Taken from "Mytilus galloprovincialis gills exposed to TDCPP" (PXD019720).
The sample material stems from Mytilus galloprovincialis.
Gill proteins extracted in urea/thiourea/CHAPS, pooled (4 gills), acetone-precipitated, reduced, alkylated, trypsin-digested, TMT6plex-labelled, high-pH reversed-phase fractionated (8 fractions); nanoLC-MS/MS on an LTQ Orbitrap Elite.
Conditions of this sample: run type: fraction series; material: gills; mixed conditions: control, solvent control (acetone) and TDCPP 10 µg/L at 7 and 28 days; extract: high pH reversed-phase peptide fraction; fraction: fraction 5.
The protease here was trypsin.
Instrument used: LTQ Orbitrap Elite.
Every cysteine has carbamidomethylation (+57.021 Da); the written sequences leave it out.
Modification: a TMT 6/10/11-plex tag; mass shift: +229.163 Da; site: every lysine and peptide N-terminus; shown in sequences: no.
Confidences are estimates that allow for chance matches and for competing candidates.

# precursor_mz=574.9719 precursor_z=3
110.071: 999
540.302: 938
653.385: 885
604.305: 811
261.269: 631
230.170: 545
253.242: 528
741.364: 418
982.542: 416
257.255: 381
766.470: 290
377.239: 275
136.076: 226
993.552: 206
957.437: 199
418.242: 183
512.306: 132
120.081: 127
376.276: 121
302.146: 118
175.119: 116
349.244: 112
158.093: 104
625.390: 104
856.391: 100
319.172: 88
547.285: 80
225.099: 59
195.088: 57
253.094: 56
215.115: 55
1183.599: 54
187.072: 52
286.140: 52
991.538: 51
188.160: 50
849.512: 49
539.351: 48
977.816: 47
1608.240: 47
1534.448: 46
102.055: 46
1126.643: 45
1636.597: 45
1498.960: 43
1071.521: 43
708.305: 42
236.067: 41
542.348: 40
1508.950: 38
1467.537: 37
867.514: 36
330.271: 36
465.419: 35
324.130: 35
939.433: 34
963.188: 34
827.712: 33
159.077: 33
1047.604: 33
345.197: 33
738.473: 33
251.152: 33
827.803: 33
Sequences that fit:
  FYLITDHGEVSGR - 99%
PTMs: only the fixed ones; Matched intensity: 74%; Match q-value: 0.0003; Protein match: Uncharacterized protein (MGAL_10B014376, A0A8B6HNV5); Position in protein: 157-169; Protein's organism: Mytilus galloprovincialis; Neutral mass: 1721.894 Da; Order taken from the database: S11-G12
Marked peaks:
  102.055 imm. E
  110.071 imm. H
  120.081 imm. F
  136.076 imm. Y
  158.093 y(1)-NH3+
  159.077 internal-GE-CO
  175.119 y(1)+
  187.072 internal-GE
  195.088 internal-HG
  215.115 y(2)-NH3+
  225.099 internal-DH-CO
  230.170 whole tag
  253.094 internal-DH
  286.140 internal-GEV
  302.146 y(3)-NH3+
  319.172 y(3)+
  324.130 internal-HGE
  349.244 a(1)+
  377.239 b(1)+
  418.242 y(4)+
  512.306 a(2)+
  540.302 b(2)+
  547.285 y(5)+
  604.305 y(6)+
  625.390 a(3)+
  653.385 b(3)+
  738.473 a(4)+
  741.364 y(7)+
  766.470 b(4)+
  849.512 b(5)-H2O+
  856.391 y(8)+
  867.514 b(5)+
  939.433 y(9)-H2O+
  957.437 y(9)+
  982.542 b(6)+
  1183.599 y(11)+